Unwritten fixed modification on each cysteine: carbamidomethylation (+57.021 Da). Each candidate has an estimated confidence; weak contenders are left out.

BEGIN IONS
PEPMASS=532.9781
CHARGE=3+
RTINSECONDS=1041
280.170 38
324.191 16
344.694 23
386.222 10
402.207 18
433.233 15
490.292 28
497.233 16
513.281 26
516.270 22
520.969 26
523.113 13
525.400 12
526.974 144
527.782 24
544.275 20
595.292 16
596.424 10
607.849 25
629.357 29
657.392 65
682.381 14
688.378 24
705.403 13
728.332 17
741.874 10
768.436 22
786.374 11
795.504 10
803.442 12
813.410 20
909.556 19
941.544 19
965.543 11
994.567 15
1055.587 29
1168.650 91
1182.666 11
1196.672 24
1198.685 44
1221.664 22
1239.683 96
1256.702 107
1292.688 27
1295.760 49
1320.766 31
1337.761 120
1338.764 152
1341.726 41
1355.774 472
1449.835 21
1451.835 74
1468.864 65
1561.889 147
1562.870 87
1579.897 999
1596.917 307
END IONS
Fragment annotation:
  280.170 y4++
  688.378 y5
  344.694 y5++
  402.207 y6++
  1256.702 y10
  1355.774 y11
  1468.864 y12
  490.292 y12+++
  909.556 b8
  786.374 y6-NH3
  1168.650 y9-NH3
  1239.683 y10-NH3
  1337.761 y11-H2O
  1338.764 y11-NH3
  1451.835 y12-NH3
  324.191 b3-NH3
  1292.688 b11-NH3
  526.974 prec-H2O+++
  1596.917 prec
Possible peptides: {"QLVALLRDEDRLR": "firm"}
Error: +1.1 ppm | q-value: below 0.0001 | Order not fixed by the main ion series: A4-R7, D10-R13

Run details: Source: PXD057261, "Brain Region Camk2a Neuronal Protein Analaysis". Sample from Mus musculus. Camk2a+ excitatory neurons in mice were labelled in vivo with a cell-type-specific BONCAT tool (mutant PheRS expressed under Camk2a-Cre), brain regions were dissected, and labelled nascent proteins were enriched and analysed by LC-MS. These runs compare cortex from a BONCAT transgenic mouse with a wild-type background control to identify labelled neuronal proteins. Recorded for this sample: extract: BONCAT-labelled protein enrichment (DBCO beads). Enzyme used for proteolysis: trypsin. Acquired on timsTOF Pro.